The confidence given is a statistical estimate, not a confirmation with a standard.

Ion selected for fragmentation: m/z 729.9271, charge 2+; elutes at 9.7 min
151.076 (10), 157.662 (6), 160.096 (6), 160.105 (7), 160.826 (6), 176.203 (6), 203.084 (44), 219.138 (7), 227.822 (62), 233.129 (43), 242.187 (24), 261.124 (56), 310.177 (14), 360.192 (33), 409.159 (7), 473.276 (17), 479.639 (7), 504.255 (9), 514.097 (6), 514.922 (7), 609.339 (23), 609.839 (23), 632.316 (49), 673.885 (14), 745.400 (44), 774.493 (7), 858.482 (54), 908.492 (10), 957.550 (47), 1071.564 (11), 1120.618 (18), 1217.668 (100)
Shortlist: {"IKPYVLLGAGHYK": 0.99}
PTMs: none | Chemical formula: C71H111N17O16 | Precursor neutral mass: 1457.840 Da
Peak identities:
151.076 10 ?
157.662 6 ?
160.096 6 ?
160.105 7 ?
160.826 6 ?
176.203 6 ?
203.084 44 ?
219.138 7 ?
227.822 62 ?
233.129 43 PY-CO internal
242.187 24 b2
261.124 56 PY internal
310.177 14 y2
360.192 33 PYV internal
409.159 7 ?
473.276 17 PYVL internal
479.639 7 ?
504.255 9 y4
514.097 6 ?
514.922 7 ?
609.339 23 y11++
609.839 23 y11++ isotope
632.316 49 y6
673.885 14 ?
745.400 44 y7
774.493 7 ?
858.482 54 y8
908.492 10 ?
957.550 47 y9
1071.564 11 ?
1120.618 18 y10
1217.668 100 y11

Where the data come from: Proteins were digested with trypsin. Acquisition instrument: Orbitrap Exploris 240.